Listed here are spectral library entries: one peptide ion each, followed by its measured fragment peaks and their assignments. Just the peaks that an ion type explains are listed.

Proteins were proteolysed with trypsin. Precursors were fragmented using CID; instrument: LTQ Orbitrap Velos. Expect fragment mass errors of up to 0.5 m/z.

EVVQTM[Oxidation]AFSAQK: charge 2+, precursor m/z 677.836
(346.27 134) y3+;
(433.26 622) y4+;
(434.30 62) y4+ iso1;
(505.48 327) y9-H2O++;
(514.39 320) y9++;
(539.30 104) b5-H2O+;
(540.50 50) b5-H2O+ iso1;
(554.93 365) y10-H2O++;
(563.91 1000) y10++;
(580.37 241) y5+;
(651.49 522) y6+;
(652.43 55) y6+ iso1;
(686.43 55) b6-H2O+;
(704.34 53) b6+;
(757.46 207) b7-H2O+;
(775.37 84) b7+;
(798.43 250) y7+;
(799.46 83) y7+ iso1;
(899.49 728) y8+;
(900.53 266) y8+ iso1;
(904.51 369) b8-H2O+;
(922.50 286) b8+;
(923.59 91) b8+ iso1;
(991.54 51) b9-H2O+;
(1027.50 419) y9+;
(1028.56 154) y9+ iso1;
(1080.56 52) b10+;
(1126.62 166) y10+;
(1127.65 70) y10+ iso1
Estimated probability: 99%

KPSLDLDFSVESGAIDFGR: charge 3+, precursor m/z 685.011
(379.23 260) y3+;
(494.26 905) y4+;
(495.20 158) y4+ iso1;
(607.36 931) y5+;
(608.40 156) y5+ iso1;
(616.26 333) b11++;
(659.96 1000) b12++;
(678.48 389) y6+;
(724.10 544) b14++;
(735.36 846) y7+;
(736.44 279) y7+ iso1;
(780.68 709) b15++;
(822.40 555) y8+;
(823.48 221) y8+ iso1;
(838.20 583) b16++;
(911.75 243) b17++;
(933.51 212) y9-H2O+;
(951.48 408) y9+;
(952.48 184) y9+ iso1;
(1102.67 146) b10+
Estimated probability: 99%

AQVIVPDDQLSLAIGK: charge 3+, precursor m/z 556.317
(299.14 50) b3+;
(388.31 41) y4+;
(412.27 89) b4+;
(501.36 62) y5+;
(511.35 361) b5+;
(512.31 56) b5+ iso1;
(540.35 167) b10++;
(578.89 1000) y11++;
(588.33 310) y6+;
(589.43 38) y6+ iso1;
(628.47 190) y12++;
(676.00 152) b13++ or y13-H2O++;
(683.43 116) y7-H2O+;
(684.79 89) y13++;
(701.54 133) y7+;
(702.48 40) y7+ iso1;
(732.44 141) b14++;
(734.56 165) y14++;
(966.54 78) b9+
Estimated probability: 99%

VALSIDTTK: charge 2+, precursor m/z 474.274
(143.09 35) a2+;
(171.05 162) b2+;
(284.12 87) b3+;
(349.22 25) y3+;
(353.14 57) b4-H2O+;
(354.18 19) b4-H2O+ iso1;
(371.28 53) b4+;
(372.15 17) b4+ iso1;
(389.27 235) y7++;
(424.80 23) y8++;
(456.37 70) a5+;
(465.34 346) precursor-H2O++;
(484.35 14) b5+;
(577.33 141) y5+;
(578.37 16) y5+ iso1;
(599.36 26) b6+;
(664.36 493) y6+;
(665.36 60) y6+ iso1;
(759.51 21) y7-H2O+;
(777.44 1000) y7+;
(778.41 134) y7+ iso1;
(848.49 103) y8+
Estimated probability: 99%

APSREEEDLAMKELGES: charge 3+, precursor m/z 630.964
(412.33 57) b4+;
(514.27 197) b9++;
(549.69 226) b10++;
(596.07 288) b16+++;
(611.53 102) y11++;
(615.46 147) b11++;
(662.40 100) y6+;
(743.84 75) b13++;
(793.52 184) y7+;
(794.48 47) y7+ iso1;
(800.39 501) b14++;
(828.93 169) b15++;
(864.58 98) y8+;
(893.57 1000) b16++;
(1098.67 54) b10+
Estimated probability: 99%

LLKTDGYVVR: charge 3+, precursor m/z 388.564
(136.10 23) imm(Y);
(199.13 138) a2+;
(227.10 100) b2+;
(268.72 40) y4++;
(274.18 237) y2+;
(286.25 28) b5++;
(373.31 512) y3+;
(374.27 50) y3+ iso1;
(445.99 59) b8++;
(460.35 187) y8-H2O++;
(469.44 1000) y8++;
(525.96 557) y9++;
(536.41 29) y4+;
(571.35 25) b5+;
(628.41 54) b6+;
(791.49 99) b7+
Estimated probability: 99%